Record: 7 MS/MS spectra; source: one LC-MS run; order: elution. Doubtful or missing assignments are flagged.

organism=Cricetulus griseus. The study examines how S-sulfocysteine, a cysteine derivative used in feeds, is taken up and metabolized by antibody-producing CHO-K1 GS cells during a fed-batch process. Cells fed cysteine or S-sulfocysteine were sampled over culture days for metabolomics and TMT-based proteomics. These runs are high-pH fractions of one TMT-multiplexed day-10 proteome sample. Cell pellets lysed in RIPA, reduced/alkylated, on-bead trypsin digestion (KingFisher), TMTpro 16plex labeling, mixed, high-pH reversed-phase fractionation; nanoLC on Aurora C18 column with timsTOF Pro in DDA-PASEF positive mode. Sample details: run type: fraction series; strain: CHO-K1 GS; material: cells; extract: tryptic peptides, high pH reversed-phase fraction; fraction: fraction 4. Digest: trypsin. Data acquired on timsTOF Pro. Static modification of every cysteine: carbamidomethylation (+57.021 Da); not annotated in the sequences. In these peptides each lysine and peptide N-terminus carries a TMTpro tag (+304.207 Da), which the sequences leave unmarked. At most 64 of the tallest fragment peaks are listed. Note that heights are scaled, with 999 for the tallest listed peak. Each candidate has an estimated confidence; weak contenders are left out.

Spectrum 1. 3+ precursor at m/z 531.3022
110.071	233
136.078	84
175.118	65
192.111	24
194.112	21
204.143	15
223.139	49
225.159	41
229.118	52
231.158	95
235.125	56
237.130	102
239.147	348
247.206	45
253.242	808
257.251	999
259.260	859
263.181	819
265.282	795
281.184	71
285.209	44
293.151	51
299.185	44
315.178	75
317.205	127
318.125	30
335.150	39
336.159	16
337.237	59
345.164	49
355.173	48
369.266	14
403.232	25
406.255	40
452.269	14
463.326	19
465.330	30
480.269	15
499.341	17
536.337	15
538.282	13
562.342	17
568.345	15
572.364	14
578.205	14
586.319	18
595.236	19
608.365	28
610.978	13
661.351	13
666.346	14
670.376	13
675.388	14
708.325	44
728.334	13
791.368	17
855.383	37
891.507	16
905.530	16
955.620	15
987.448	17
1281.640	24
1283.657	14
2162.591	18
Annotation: 175.118 y1 +R, 335.150 y2 +C, 595.236 y4 +ME, 708.325 y5 +L, 855.383 y6 +F, 369.266 b1(2+) +K, 499.341 b3(2+) +FL, 318.125 y2-NH3, 578.205 y4-NH3
ID: KFLMECR - very likely, 90%
Modifications: only the fixed ones
Molecular formula: C58[13C]14H120N14[15N]4O17S2
Order not fixed by the main ion series: M4-E5

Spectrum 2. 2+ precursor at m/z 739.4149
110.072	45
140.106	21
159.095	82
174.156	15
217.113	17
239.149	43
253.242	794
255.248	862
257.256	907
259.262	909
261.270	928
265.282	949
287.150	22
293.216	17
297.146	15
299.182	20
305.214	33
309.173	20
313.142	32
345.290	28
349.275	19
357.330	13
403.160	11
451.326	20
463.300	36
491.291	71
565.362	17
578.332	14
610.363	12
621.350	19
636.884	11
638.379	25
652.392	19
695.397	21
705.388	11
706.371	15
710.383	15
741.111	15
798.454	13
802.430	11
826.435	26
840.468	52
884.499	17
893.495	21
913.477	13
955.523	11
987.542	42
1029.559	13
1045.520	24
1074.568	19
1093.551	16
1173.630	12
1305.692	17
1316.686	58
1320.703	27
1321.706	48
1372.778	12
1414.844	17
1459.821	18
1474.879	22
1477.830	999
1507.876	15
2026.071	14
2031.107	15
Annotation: 451.326 y1 +K, 565.362 y2 +N, 652.392 y3 +S, 840.468 y5 +TS, 987.542 y6 +F, 491.291 b1 +W, 826.435 b4 +FTS, 913.477 b5 +S, 463.300 a1, 610.363 a2, 1477.830 parent, 305.214 intact tag
ID: WFTSSNK - very likely, 90%
Modifications: only the fixed ones
Molecular formula: C56[13C]14H106N12[15N]4O18
Order not fixed by the main ion series: T3-S4

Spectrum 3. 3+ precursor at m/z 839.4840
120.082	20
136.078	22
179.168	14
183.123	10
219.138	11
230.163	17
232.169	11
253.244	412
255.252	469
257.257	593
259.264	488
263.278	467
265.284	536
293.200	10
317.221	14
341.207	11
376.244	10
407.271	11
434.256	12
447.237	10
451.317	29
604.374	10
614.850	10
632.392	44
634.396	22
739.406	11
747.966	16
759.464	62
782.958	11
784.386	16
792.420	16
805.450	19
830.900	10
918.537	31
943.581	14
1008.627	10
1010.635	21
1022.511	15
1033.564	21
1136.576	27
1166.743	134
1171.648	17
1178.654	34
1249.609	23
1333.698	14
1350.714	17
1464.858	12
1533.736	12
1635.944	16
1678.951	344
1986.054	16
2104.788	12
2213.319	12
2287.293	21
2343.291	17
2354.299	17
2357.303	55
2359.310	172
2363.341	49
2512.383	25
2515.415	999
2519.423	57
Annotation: 451.317 y1 +K, 1166.743 y4 +PWK, 634.396 y5(2+) +T, 747.966 y7(2+) +NL, 434.256 b1 +E, 632.392 b3 +VV, 792.420 b4 +C, 1022.511 b6 +TE, 1033.564 b12(2+)
ID: EVVCTENLTPWKK - very likely, 90%
Modifications: only the fixed ones
Molecular formula: C95[13C]21H189N21[15N]6O31S
Order not fixed by the main ion series: T5-E6, N7-L8, P10-K12

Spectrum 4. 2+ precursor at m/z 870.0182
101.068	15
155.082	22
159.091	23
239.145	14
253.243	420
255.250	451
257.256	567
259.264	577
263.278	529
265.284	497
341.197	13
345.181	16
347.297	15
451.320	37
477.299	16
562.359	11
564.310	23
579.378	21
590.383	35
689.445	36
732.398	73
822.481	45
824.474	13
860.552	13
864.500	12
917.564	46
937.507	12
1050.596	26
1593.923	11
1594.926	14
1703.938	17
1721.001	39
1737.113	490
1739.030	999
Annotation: 451.320 y1 +K, 579.378 y2 +Q, 822.481 y4 +GW, 937.507 y5 +D, 1050.596 y6 +L, 477.299 b2 +TA, 590.383 b3 +L, 689.445 b4 +V, 917.564 b6 +LD, 1739.030 parent, 159.091 imm W
ID: TALVLDGWQK - very likely, 90%
Modifications: only the fixed ones
Molecular formula: C68[13C]14H133N15[15N]4O21
Order not fixed by the main ion series: T1-A2, G7-W8

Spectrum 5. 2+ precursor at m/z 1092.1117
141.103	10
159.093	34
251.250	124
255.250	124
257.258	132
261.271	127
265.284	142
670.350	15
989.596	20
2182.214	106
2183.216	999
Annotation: 989.596 y6, 670.350 b3 +MYA, 2183.216 parent, 159.093 imm W
ID: MYAPAWVAPEALQK - toss-up, 60%

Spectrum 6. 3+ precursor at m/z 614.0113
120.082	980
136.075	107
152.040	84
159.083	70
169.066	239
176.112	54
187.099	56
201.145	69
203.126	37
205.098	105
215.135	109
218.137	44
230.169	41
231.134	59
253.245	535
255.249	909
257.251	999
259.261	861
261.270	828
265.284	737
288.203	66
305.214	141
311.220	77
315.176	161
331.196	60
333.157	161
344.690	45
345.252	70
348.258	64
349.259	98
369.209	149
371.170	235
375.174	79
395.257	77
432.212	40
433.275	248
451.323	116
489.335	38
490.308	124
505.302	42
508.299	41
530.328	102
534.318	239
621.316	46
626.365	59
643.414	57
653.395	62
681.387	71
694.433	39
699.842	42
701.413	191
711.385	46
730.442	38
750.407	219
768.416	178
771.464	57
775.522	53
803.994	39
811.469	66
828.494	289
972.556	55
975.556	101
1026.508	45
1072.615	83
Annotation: 288.203 y2 +IR, 530.328 y4 +LE, 643.414 y5 +I, 771.464 y6 +Q, 828.494 y7 +G, 975.556 y8 +F, 1072.615 y9 +P, 433.275 b1 +Q, 534.318 b2 +T, 681.387 b3 +F, 768.416 b4 +S, 811.469 y7-NH3, 750.407 b4-H2O, 653.395 a3, 333.157 int(FGQ), 120.082 imm F, 305.214 intact tag
ID: QTFSPFGQILEIR - near certain, 99%
Modifications: only the fixed ones
Molecular formula: C79[13C]7H135N19[15N]2O23
Order not fixed by the main ion series: L10-E11, I12-R13

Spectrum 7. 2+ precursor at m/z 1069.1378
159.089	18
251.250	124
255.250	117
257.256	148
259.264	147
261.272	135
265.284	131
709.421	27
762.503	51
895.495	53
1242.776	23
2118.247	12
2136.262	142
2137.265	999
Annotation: 762.503 y4, 1242.776 y9, 709.421 b4, 895.495 b5 +W, 2137.265 parent, 159.089 imm W
ID: SGFLWPGLNVPLTK - toss-up, 60%